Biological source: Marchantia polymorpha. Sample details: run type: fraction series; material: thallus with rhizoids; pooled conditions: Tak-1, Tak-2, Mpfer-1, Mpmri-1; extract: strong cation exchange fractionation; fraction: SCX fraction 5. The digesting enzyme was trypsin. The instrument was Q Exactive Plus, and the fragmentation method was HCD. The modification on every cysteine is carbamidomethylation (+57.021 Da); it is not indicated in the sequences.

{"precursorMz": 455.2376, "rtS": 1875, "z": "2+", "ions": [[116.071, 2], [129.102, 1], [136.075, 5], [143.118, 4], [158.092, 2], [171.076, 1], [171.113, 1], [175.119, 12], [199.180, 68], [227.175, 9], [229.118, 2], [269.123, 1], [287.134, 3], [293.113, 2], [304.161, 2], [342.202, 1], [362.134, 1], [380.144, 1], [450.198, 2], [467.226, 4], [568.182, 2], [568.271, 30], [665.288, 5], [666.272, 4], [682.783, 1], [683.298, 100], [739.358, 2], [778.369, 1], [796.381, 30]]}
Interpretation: IIDTYER
Posterior probability: 0.99
Chemical formula: C40H64N10O14
Calculated mass: 908.4603 Da
Precursor error: +0.3 ppm
Explained intensity: 95%
Cleavages seen: 6 of 6
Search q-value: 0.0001
From protein: Guanosine nucleotide diphosphate dissociation inhibitor (AXG93_4620s1770, A0A176VYM0)
Organism: Marchantia polymorpha
Precursor neutral mass: 908.461 Da
Order taken from the database: none
Fragment assignments: y1 at 175.119; y2 at 304.161; y3 at 467.226; y4 at 568.271; y5 at 683.298; y6 at 796.381; b2 at 227.175; b3 at 342.202; y1-NH3 at 158.092; y2-NH3 at 287.134; y3-NH3 at 450.198; y5-H2O at 665.288; y5-NH3 at 666.272; y6-H2O at 778.369; a2 at 199.180; int ID at 229.118; int YE at 293.113; int DTY-H2O at 362.134; int DTY at 380.144; immonium Y at 136.075